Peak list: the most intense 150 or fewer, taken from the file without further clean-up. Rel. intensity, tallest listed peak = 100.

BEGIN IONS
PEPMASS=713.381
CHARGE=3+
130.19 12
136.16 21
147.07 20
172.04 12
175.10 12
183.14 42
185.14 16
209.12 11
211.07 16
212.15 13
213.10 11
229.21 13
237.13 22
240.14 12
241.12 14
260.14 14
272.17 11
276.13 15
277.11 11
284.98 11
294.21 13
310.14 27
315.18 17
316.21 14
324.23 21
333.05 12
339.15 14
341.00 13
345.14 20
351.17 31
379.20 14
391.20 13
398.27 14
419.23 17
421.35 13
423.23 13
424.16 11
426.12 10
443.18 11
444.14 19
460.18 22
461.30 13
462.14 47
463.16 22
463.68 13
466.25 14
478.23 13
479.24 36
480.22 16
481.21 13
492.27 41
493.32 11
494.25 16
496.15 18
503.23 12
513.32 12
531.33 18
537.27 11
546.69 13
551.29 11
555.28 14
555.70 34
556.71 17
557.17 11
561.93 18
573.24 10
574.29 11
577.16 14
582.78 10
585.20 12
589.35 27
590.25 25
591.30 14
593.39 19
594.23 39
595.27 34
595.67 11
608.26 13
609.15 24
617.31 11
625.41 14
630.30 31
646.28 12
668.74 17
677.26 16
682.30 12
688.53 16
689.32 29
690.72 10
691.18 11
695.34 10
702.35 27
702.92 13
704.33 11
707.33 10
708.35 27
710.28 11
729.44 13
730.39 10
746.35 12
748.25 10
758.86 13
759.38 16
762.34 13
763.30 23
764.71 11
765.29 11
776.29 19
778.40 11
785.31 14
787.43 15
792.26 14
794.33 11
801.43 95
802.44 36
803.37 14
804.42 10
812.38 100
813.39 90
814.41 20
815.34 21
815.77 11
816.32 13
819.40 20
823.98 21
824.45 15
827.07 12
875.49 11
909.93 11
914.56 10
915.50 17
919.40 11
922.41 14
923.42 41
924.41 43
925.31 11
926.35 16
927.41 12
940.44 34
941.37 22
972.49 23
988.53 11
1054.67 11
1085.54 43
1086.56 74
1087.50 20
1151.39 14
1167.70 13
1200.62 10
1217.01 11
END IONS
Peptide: IPIPAPPDLGNLQGFEQGFK
Reliability: confident
Other contenders: none close
Chemical formula: C100H152N24O28; Theoretical neutral mass: 2137.1208 Da; Share of listed intensity explained: 25%; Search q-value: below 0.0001; Protein match: Protochlorophyllide reductase (Tery_0109, Q11A66); Position in protein: 158-177; Taxon: Trichodesmium erythraeum; Precursor neutral mass: 2137.121 Da
Ion assignments:
- 812.38: y7
- 801.43: b8
- 1085.54: b11
- 183.14: a2
- 923.42: b18(2+) or y8-NH3
- 492.27: b5
- 802.44: b8 isotope
- 479.24: y4
- 940.44: y8
- 351.17: y3
- 589.35: b6
- 941.37: y8 isotope
- 823.98: y15(2+)
- 324.23: b3
- 147.07: y1
- 211.07: b2
- 276.13: y2-H2O
- 294.21: y2
- 608.26: y5
- 421.35: b4
- 794.33: y7-H2O
- 493.32: b5 isotope
- 914.56: b9

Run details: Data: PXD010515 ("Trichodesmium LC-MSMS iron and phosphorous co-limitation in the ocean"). Taxonomy: Trichodesmium erythraeum IMS101. Recorded for this sample: strain: IMS101. The protease here was trypsin. Spectra from Orbitrap Fusion. MS2 resolution: low (0.5 m/z tolerance).